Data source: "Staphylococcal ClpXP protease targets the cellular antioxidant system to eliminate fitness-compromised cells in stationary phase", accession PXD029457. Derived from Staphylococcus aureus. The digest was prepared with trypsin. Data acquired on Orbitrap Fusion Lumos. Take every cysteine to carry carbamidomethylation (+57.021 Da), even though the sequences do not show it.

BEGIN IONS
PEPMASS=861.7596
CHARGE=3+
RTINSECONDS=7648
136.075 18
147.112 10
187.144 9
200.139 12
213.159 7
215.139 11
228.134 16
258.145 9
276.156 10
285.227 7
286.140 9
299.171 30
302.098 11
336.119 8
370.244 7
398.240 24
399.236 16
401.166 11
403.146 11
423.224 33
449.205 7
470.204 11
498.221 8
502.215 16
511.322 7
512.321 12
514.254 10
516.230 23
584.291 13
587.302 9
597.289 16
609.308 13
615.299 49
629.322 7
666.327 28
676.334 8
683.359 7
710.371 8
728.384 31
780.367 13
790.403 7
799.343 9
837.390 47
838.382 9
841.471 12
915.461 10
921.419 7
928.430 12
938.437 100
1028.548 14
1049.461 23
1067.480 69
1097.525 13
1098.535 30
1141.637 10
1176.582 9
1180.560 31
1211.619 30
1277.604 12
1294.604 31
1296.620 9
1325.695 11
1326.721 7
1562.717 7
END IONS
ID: LTDADVILYN[Deamidated]GLNLETGNGWFEK (highly likely)
PTMs: deamidation on N10
Monoisotopic mass: 2582.2540 Da
Neutral mass: 2582.257 Da
Residues whose order the peaks leave open: L1-T2, D3-D5, Y9-G11
Fragment matches: 136.075 (imm(Y)) | 147.112 (y1) | 187.144 (a2) | 200.139 (int. LN-CO) | 213.159 (int. VI) | 215.139 (b2) | 228.134 (int. LN) | 258.145 (y2-H2O) | 276.156 (y2) | 286.140 (int. ADV) | 302.098 (int. DAD) | 336.119 (int. YN[Deamidated]G) | 398.240 (int. GLNL) | 401.166 (int. DADV) | 403.146 (int. TDAD) | 423.224 (y3) | 449.205 (int. LYN[Deamidated]G) | 498.221 (b5-H2O) | 516.230 (b5) | 587.302 (a6) | 597.289 (b6-H2O) | 609.308 (y4) | 615.299 (b6) | 666.327 (y5) | 710.371 (b7-H2O) | 728.384 (b7) | 780.367 (y6) | 837.390 (y7) | 841.471 (b8) | 921.419 (y8-NH3) | 938.437 (y8) | 1049.461 (y9-H2O) | 1067.480 (y9) | 1176.582 (b11) | 1180.560 (y10) | 1294.604 (y11) | 1562.717 (y14-NH3)